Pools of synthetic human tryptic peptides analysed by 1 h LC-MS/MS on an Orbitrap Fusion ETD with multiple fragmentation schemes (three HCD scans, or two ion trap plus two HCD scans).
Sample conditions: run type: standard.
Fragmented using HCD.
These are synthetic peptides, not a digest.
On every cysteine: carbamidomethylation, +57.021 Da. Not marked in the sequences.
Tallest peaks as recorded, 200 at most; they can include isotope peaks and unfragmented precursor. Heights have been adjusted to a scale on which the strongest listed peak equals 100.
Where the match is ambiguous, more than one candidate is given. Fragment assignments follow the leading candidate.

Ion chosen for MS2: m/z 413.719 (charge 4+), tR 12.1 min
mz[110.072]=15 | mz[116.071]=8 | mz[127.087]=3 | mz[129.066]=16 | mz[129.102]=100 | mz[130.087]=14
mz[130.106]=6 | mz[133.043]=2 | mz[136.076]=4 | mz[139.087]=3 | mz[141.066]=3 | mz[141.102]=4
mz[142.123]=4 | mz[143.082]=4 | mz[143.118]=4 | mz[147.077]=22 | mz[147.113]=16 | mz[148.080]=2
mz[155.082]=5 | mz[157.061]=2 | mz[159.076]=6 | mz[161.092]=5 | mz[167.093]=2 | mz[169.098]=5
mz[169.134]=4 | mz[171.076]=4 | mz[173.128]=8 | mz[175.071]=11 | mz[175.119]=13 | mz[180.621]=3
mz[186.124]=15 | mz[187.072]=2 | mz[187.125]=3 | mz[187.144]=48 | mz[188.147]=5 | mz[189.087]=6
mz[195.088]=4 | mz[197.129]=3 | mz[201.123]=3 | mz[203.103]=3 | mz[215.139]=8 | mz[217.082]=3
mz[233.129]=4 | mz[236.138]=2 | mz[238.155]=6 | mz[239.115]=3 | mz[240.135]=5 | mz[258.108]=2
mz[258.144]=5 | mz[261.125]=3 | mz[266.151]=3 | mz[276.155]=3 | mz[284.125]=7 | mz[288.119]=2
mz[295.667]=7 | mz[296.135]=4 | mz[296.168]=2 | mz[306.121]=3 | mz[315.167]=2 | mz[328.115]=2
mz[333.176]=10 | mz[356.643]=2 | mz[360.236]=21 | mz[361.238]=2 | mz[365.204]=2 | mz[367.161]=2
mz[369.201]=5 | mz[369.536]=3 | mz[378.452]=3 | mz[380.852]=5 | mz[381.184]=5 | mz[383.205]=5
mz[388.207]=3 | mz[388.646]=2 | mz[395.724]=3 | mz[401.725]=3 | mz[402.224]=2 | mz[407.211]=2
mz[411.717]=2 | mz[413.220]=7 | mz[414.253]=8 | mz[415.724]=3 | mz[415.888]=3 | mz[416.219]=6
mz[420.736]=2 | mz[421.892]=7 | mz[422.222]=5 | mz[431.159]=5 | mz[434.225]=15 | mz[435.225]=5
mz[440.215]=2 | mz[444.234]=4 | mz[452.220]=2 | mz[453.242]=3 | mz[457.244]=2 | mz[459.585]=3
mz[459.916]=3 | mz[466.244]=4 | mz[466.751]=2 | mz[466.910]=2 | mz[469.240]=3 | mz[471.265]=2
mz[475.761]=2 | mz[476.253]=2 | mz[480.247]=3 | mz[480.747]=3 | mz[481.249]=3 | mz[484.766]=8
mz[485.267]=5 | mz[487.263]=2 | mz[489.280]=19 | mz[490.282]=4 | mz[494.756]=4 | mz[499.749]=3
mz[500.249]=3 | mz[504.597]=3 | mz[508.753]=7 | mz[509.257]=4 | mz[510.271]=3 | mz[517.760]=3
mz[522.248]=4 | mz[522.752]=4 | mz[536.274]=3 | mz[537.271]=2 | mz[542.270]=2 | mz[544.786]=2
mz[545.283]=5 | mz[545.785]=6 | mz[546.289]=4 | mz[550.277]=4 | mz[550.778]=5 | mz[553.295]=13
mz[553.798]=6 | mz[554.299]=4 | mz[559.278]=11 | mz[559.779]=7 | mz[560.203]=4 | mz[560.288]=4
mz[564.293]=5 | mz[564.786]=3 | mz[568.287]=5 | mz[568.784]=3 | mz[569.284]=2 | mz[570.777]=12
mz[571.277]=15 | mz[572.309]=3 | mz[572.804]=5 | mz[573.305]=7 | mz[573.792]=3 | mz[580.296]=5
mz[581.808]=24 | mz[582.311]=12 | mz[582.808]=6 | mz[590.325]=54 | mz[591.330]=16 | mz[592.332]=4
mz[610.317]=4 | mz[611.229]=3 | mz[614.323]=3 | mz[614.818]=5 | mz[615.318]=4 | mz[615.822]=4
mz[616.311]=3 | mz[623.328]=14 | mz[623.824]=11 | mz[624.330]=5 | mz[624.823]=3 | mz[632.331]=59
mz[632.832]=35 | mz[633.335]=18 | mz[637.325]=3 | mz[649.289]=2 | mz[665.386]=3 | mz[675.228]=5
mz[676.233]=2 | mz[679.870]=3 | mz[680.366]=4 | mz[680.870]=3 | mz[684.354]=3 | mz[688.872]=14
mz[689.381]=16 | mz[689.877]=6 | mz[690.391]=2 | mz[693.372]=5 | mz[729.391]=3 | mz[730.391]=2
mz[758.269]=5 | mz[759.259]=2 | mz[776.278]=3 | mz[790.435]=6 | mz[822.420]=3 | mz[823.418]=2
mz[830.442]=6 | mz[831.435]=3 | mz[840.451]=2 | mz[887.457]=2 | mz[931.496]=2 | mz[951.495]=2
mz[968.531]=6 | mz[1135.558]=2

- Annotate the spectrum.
  m/z 110.072: imm(H)
m/z 129.102: y(1)-H2O+
m/z 130.087: y(1)-NH3+
m/z 130.106: y(1)-H2O+ iso1
m/z 147.077: a(2)+
m/z 147.113: y(1)+
m/z 148.080: a(2)+ iso1
m/z 157.061: b(2)-H2O+
m/z 167.093: y(3)++
m/z 175.071: b(2)+
m/z 258.108: b(3)-H2O+
m/z 258.144: y(2)-H2O+
m/z 276.155: y(2)+
m/z 288.119: internal-TGE
m/z 296.135: internal-TGH
m/z 315.167: y(3)-H2O+
m/z 333.176: y(3)+
m/z 369.201: y(9)+++
m/z 369.536: y(9)+++ iso1
m/z 388.207: y(10)+++
m/z 416.219: y(4)-H2O+
m/z 420.736: y(7)++
m/z 421.892: y(11)+++
m/z 422.222: internal-HQR
m/z 434.225: y(4)+
m/z 435.225: y(4)+ iso1
m/z 459.585: y(12)+++
m/z 459.916: y(12)+++ iso1
m/z 475.761: y(8)-H2O++
m/z 476.253: y(8)-NH3++
m/z 484.766: y(8)++
m/z 485.267: y(8)++ iso1
m/z 544.786: y(9)-NH3++
m/z 553.295: y(9)++
m/z 553.798: y(9)++ iso1
m/z 554.299: y(9)++ iso2
m/z 571.277: y(5)+
m/z 572.804: y(10)-H2O++
m/z 573.305: y(10)-H2O++ iso1
m/z 581.808: y(10)++
m/z 582.311: y(10)++ iso1
m/z 582.808: y(10)++ iso2
m/z 623.328: y(11)-H2O++
m/z 623.824: y(11)-H2O++ iso1
m/z 624.330: y(11)-H2O++ iso2
m/z 632.331: y(11)++
m/z 632.832: y(11)++ iso1
m/z 633.335: y(11)++ iso2
m/z 679.870: y(12)-H2O++
m/z 680.366: y(12)-NH3++
m/z 680.870: y(12)-NH3++ iso1
m/z 688.872: y(12)++
m/z 951.495: y(8)-NH3+
m/z 968.531: y(8)+

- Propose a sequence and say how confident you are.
  1. SSTLTGHQRIHTGEK, secure, 99%

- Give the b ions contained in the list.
  b2.

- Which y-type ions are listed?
  y1, y2, y3, y4, y5, y7, y8, y9, y10, y11 and y12.